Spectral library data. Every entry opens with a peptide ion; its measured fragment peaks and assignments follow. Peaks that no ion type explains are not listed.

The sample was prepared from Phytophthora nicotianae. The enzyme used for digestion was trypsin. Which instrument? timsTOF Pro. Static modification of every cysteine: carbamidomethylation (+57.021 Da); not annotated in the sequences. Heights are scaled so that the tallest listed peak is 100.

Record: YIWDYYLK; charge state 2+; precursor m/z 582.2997
(887.432;100) (y6+)
(701.357;15) (y5+)
(1000.516;10) (y7+)
(586.325;7) (y4+)
(249.163;6) (a2+)
(713.333;6) (a5+)
(628.246;5) (int. WDYY)
(465.178;4) (int. WDY)
(741.325;3) (b5+)
(423.261;2) (y3+)
(870.401;1) (y6-NH3+)
(555.243;1) (int. DYYL)
ID confidence: 0.90

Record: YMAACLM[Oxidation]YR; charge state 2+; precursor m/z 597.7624
(900.413;100) (y7+)
(829.374;47) (y6+)
(836.411;37) (y7-CH4SO+)
(758.338;35) (y5+)
(267.119;20) (a2+)
(694.341;13) (y5-CH4SO+)
(1031.451;12) (y8+)
(765.374;12) (y6-CH4SO+)
(295.113;7) (b2+)
(366.151;7) (b3+)
(485.220;6) (y3+)
(437.185;2) (b4+)
(338.185;2) (y2+)
ID confidence: 0.99

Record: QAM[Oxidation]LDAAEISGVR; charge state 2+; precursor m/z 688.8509
(1376.683;100) (precursor+)
(802.445;56) (y8+)
(917.473;56) (y9+)
(731.404;55) (y7+)
(1030.555;38) (y10+)
(629.264;34) (b6-NH3+)
(558.224;29) (b5-NH3+)
(330.115;25) (b3-NH3+)
(660.372;23) (y6+)
(1177.592;18) (y11+)
(418.243;18) (y4+)
(531.327;18) (y5+)
(700.298;12) (b7-NH3+)
(646.292;10) (b6+)
(331.208;7) (y3+)
(717.325;4) (b7+)
(828.364;4) (b8-H2O+)
ID confidence: 0.99